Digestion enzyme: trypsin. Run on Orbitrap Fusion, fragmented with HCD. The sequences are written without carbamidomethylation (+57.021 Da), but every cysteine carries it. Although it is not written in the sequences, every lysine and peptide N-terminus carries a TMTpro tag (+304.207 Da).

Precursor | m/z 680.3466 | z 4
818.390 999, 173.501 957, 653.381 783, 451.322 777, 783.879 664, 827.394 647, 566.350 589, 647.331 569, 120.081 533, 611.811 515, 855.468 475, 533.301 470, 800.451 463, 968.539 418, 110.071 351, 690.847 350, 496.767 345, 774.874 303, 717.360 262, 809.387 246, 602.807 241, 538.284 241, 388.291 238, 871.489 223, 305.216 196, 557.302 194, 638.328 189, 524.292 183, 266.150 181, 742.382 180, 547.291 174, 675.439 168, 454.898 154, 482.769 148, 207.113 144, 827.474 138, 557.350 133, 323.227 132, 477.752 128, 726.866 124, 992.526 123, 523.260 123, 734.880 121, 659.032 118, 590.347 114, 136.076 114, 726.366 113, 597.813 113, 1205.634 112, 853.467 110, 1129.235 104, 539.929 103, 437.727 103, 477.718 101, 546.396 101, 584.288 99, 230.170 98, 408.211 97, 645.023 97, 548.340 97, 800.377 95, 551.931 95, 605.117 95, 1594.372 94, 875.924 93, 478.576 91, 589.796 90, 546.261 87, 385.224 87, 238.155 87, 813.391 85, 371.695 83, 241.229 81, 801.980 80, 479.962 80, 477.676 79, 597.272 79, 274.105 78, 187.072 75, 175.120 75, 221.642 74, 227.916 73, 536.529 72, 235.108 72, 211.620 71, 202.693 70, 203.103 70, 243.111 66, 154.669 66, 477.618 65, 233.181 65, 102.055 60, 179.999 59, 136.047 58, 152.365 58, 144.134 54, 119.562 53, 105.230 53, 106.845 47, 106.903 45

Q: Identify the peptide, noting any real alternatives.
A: HDAGGIHTEASADSPPAFSDK
Estimated probability: 99%
Also possible: none in contention

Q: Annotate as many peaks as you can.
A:
immonium E 102.06
immonium H 110.07
immonium F 120.08
int(DA) 187.07
int(FS-CO) 207.11
b1(2+) 221.64
int(FS) 235.11
int(PPA) 266.15
int(SAD) 274.11
intact tag 305.22
b5(2+) 371.70
b9(3+) 408.21
y1 451.32
b7(2+) 496.77
y7-H2O(2+) 524.29
y7(2+) 533.30
b8-H2O(2+) 538.28
b8(2+) 547.29
y2-H2O 548.34
b14(3+) 551.93
b2 557.30
y2 566.35
b15(3+) 584.29
b9-H2O(2+) 602.81
b9(2+) 611.81
b10-H2O(2+) 638.33
b10(2+) 647.33
y3 653.38
b11(2+) 690.85
b12-H2O(2+) 717.36
b12(2+) 726.37
b12(2+) M+1 726.87
b5 742.38
b13-H2O(2+) 774.87
b13(2+) 783.88
y4 800.45
b14-H2O(2+) 818.39
b14(2+) 827.39
a6 827.47
b6 855.47
y5 871.49
b15(2+) 875.92
y6 968.54
b7 992.53

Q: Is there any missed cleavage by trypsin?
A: None were missed.

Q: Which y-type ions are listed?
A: y1, y2, y3, y4, y5, y6 and y7.

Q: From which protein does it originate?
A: Tyrosine-protein phosphatase non-receptor type 12 (Ptpn12, P35831), residues 721 to 741.